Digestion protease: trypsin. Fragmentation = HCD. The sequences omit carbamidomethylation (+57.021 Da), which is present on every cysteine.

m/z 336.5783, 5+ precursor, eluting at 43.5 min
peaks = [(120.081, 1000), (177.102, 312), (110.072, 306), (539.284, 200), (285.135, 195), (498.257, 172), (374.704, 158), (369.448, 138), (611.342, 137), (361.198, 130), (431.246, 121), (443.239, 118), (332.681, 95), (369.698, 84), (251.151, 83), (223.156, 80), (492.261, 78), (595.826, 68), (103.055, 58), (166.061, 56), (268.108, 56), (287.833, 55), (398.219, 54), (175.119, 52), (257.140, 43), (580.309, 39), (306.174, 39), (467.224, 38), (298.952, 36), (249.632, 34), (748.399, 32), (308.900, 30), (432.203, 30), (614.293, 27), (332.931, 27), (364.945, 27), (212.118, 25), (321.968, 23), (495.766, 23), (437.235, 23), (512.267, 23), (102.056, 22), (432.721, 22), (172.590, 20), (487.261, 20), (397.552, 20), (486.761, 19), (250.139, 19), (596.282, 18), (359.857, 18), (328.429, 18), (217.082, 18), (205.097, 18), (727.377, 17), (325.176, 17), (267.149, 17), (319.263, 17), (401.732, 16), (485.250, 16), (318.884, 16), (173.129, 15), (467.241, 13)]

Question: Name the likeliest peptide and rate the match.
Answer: GFFHISELHIHWR
Confidence: very strong

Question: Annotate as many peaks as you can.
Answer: 120.081 imm. F; 177.102 a2; 110.072 imm. H; 539.284 y8²⁺; 285.135 int. FH; 498.257 y3; 374.704 y5²⁺; 611.342 y4; 361.198 y2; 431.246 y6²⁺; 443.239 y10³⁺; 251.151 int. HI; 223.156 int. HI-CO; 492.261 y11³⁺; 595.826 y9²⁺; 287.833 y6³⁺; 398.219 int. FHI; 175.119 y1; 257.140 int. FH-CO; 306.174 y4²⁺; 467.224 int. HISE; 249.632 y3²⁺; 748.399 y5; 432.203 int. FFH; 495.766 y7²⁺; 102.056 imm. E; 172.590 y2-NH3²⁺; 487.261 y7-H2O²⁺ 13C; 397.552 y9³⁺; 486.761 y7-H2O²⁺; 250.139 y5³⁺; 359.857 y8³⁺; 217.082 int. SE; 205.097 b2; 325.176 y12⁵⁺; 485.250 int. FHIS